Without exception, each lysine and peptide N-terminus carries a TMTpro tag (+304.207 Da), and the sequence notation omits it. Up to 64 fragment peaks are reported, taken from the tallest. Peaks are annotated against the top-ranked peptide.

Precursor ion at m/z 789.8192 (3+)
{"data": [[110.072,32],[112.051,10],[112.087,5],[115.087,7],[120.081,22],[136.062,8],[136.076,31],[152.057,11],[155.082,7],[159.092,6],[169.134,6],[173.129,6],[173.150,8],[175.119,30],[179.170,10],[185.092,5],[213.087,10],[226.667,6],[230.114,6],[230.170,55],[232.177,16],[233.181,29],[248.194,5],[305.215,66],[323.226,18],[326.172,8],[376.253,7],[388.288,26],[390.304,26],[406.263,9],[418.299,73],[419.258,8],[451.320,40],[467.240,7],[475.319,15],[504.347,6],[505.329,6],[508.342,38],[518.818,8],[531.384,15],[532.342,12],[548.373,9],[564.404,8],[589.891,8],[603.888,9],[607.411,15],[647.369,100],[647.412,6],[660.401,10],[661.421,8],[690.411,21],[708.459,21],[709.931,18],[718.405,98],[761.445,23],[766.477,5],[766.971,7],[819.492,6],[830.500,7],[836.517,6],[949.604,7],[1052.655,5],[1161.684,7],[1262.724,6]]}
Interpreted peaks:
b1: 418.299
cleaved tag: 305.215
y1: 451.320
y2: 508.342
a1: 390.304
y4: 708.459
b8^2: 709.931
y3: 607.411
b2: 531.384
b6^2: 603.888
internal-PDL: 326.172
y8: 1161.684
y6: 949.604
b10^2: 830.500
b9^2+i: 766.971
y5-17: 819.492
y5: 836.517
b9^2: 766.477
Proposed sequence: LLKGGEPDLQTVGK, very high, 99%
Error: +0.1 ppm | Matched intensity: 33% | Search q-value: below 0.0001

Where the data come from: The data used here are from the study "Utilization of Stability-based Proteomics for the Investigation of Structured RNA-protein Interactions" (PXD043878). Sample origin: Homo sapiens. The sample: strain: LNCaP; material: nuclear lysate. The proteins were cleaved with trypsin. Run on Orbitrap Exploris 480, fragmented with HCD.